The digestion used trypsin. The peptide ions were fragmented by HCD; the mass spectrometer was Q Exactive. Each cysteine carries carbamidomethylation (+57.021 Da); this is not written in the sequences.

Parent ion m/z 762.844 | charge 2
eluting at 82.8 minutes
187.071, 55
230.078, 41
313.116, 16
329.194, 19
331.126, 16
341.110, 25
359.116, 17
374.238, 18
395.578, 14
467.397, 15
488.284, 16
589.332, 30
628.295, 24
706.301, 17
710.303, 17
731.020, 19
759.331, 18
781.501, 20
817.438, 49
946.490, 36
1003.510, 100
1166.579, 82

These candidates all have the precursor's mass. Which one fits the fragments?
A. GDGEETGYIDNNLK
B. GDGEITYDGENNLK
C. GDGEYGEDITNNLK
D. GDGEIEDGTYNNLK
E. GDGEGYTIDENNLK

Answer: C
Tally of matched b and y ions: 5 for A, 5 for B, 9 for C, 5 for D and 6 for E.

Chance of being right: 99%
Interpreted peaks:
ion	m/z
internal GE	187.07
b3	230.08
a4	331.13
b4-H2O	341.11
b4	359.12
y3	374.24
y4	488.28
y5	589.33
y7	817.44
y8	946.49
y9	1003.51
y10	1166.58